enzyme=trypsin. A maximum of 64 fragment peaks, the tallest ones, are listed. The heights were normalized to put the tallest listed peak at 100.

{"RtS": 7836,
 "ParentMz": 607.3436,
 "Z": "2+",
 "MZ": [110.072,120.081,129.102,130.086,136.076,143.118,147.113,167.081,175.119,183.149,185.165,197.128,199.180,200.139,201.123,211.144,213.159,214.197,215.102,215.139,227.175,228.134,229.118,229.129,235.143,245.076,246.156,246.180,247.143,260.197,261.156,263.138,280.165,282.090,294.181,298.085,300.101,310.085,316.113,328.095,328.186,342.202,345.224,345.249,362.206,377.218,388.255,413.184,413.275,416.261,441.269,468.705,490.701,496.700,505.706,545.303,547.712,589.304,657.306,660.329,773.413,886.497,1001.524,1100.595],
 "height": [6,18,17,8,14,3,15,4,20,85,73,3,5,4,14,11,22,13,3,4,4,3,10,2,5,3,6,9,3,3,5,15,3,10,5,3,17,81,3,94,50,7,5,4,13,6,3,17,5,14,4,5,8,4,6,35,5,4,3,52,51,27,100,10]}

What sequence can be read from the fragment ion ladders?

The precursor is at m/z 607.3436, its charge is 2+, and its neutral mass is 1212.673 Da.

With water plus a proton (19.018) as the starting point, the y ladder from the C-terminus reads:
y1 175.119: +156.101 = R
y? 545.303: +370.184 = residues left unassigned
y? 660.329: +115.026 = D
y? 773.413: +113.084 = L/I
y? 886.497: +113.084 = L/I
y? 1001.524: +115.027 = tentatively D
y? 1100.595: +99.071 = V
Spacing between the final y ion and MH+: 113.08 = L/I

b series, reading in from the N-terminus, initial value a proton (1.007):
b2 213.159: +212.152 = a gap that fits L/I + V (order open)
b3 328.186: +115.027 = tentatively D
b4 441.269: +113.083 = L/I

Putting the steps together: LV<gap 115.027>LLD<gap 370.184>R. This is not a full sequence. Leu and Ile weigh the same, so both are written L.

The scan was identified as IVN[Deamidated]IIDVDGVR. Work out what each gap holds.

- N[Deamidated]: calculated 115.027, observed 115.027
- VDGV: calculated 370.185, observed 370.184
Peptide mass: 1212.671 Da (calculated).

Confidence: confident
Marked peaks:
- 1001.524: y9+
- 185.165: a2+
- 660.329: y6+
- 773.413: y7+
- 328.186: b3+
- 545.303: y5+
- 886.497: y8+
- 213.159: b2+
- 175.119: y1+
- 201.123: int(N[Deamidated]I-CO)
- 229.118: int(N[Deamidated]I)
- 1100.595: y10+
- 342.202: int(N[Deamidated]II)
- 413.275: a4+
- 199.180: int(II-CO)
- 441.269: b4+
- 227.175: int(II)
- 215.102: int(VN[Deamidated])